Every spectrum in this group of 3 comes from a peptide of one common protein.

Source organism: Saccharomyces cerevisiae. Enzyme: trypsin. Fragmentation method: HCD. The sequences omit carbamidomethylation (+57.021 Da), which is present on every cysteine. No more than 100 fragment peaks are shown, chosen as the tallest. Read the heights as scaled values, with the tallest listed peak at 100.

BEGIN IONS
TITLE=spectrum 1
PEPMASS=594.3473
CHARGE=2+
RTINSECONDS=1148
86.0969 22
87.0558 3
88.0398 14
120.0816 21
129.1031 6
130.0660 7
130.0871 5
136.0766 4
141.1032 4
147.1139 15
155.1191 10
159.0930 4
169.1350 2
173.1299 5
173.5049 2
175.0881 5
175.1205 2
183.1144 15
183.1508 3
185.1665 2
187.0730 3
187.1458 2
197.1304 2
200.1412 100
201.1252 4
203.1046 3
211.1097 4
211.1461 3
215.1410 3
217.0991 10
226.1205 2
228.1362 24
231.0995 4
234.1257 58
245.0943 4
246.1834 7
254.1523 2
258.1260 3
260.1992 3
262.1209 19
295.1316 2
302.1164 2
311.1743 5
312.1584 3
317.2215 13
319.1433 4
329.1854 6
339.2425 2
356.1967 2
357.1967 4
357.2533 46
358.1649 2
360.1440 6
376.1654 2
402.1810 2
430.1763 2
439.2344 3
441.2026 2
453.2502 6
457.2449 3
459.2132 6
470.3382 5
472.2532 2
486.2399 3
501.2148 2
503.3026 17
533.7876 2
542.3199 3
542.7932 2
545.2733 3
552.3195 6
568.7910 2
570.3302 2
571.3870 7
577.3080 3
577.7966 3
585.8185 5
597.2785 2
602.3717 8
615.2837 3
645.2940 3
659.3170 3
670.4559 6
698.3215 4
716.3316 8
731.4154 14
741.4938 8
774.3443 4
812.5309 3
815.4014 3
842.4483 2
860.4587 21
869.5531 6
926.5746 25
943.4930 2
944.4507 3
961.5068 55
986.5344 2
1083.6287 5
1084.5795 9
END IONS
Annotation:
  86.0969 imm. L/I
  87.0558 a1
  120.0816 imm. F
  129.1031 y1-H2O
  130.0871 y1-NH3
  147.1139 y1
  234.1257 a2
  245.0943 b2-NH3
  260.1992 y2
  262.1209 b2
  302.1164 b3-NH3
  319.1433 b3
  339.2425 y3-H2O
  357.2533 y3
  376.1654 b4
  430.1763 b5-NH3
  470.3382 y4
  501.2148 b6-NH3
  571.3870 y5
  670.4559 y6
  741.4938 y7
  812.5309 y8
  869.5531 y9
  926.5746 y10
Possible sequences:
  NFGGAAVTIPLK (near certain)

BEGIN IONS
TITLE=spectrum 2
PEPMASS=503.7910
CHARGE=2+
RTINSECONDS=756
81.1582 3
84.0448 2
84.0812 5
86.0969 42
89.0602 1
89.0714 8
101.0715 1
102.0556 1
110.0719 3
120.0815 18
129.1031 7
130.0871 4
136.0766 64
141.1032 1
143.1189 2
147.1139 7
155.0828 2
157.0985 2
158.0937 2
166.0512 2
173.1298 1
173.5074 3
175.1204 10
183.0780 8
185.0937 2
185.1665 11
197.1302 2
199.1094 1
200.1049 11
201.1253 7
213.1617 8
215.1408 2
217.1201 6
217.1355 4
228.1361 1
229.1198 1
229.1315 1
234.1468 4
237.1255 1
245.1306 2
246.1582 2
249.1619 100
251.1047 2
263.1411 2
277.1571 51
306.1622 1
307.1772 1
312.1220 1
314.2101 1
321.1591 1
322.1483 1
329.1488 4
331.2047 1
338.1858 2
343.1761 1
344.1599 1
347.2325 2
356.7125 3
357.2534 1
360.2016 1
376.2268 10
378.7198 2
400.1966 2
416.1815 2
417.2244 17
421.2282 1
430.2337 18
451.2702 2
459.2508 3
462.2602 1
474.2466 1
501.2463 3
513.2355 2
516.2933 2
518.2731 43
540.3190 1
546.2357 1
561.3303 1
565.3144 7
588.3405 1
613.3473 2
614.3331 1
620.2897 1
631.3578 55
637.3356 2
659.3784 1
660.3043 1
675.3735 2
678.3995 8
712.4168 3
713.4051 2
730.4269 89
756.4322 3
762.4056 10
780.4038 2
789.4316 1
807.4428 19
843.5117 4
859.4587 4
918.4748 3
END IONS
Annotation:
  86.0969 imm. L/I
  136.0766 imm. Y
  158.0937 y1-NH3
  175.1204 y1
  185.1665 internal-IV-CO
  197.1302 internal-LT-H2O
  213.1617 internal-IV
  215.1408 internal-LT
  229.1315 y2-NH3
  246.1582 y2
  249.1619 a2
  277.1571 b2
  307.1772 y6-H2O^2
  314.2101 internal-VLT
  343.1761 y3-NH3
  344.1599 internal-TGNA
  356.7125 y7-H2O^2
  360.2016 y3
  376.2268 b3
  400.1966 y4-NH3
  417.2244 y4
  501.2463 y5-NH3
  518.2731 y5
  613.3473 y6-H2O
  614.3331 y6-NH3
  631.3578 y6
  712.4168 y7-H2O
  713.4051 y7-NH3
  730.4269 y7
  843.5117 y8
Possible sequences:
  YIVLTGNAR (near certain)
Probably co-isolated: SGHYTPIPAGSSPLK, charge 3, m/z 504.60; its peaks: y1 147.1139, y3 357.2534, b5 546.2357, y6 588.3405, y7 659.3784, y8 756.4322

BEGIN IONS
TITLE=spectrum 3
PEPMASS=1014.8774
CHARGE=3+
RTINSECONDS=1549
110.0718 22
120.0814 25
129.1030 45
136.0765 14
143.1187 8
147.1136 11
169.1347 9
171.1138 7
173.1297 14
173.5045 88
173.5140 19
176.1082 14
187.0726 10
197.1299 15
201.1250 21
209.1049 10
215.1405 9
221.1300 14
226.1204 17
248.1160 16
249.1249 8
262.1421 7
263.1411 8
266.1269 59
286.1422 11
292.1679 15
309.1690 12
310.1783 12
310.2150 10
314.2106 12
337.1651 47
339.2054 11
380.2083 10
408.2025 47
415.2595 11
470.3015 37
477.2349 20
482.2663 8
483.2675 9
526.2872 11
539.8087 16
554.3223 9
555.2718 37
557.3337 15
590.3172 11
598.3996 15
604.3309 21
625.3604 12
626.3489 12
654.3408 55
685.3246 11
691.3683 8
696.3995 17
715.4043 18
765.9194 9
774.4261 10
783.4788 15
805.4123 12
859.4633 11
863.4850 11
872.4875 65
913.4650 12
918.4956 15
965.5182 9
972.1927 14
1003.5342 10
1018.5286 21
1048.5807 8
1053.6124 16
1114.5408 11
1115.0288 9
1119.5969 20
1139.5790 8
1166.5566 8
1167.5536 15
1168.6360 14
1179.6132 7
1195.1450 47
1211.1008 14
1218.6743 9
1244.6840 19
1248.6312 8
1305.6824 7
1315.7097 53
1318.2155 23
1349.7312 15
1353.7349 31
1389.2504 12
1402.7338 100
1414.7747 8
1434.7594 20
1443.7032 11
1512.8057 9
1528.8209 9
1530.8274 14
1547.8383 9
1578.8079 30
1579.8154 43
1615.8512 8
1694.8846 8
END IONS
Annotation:
  110.0718 imm. H
  120.0814 imm. F
  129.1030 y1-H2O
  136.0765 imm. Y
  147.1136 y1
  169.1347 internal-VP-CO
  173.1297 internal-VT-CO
  197.1299 internal-VP
  201.1250 internal-VT
  209.1049 internal-AH
  215.1405 internal-TL
  248.1160 b3-H2O
  262.1421 y2
  266.1269 b3
  292.1679 internal-YK
  309.1690 a4
  337.1651 b4
  380.2083 a5
  408.2025 b5
  477.2349 y4
  482.2663 internal-PSVTP
  483.2675 b10^2
  539.8087 b11^2
  554.3223 internal-PTLLE
  555.2718 b6
  590.3172 y5
  604.3309 b12^2
  625.3604 internal-PTLLEA
  626.3489 a7
  654.3408 b7
  691.3683 y6
  765.9194 y14^2
  918.4956 y17^2
  965.5182 b10
  972.1927 y27^3
  1018.5286 y9
  1195.1450 y22^2
  1244.6840 y23^2
  1305.6824 y12
  1318.2155 y24^2
  1349.7312 b14
  1353.7349 y25^2
  1389.2504 y26^2
  1402.7338 y13
  1512.8057 b15
  1530.8274 y14
Possible sequences:
  GAHAAFVPTLLEAAYKPSVTPVMTISQDK (near certain)

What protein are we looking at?
Pentafunctional AROM polypeptide (ARO1, P08566).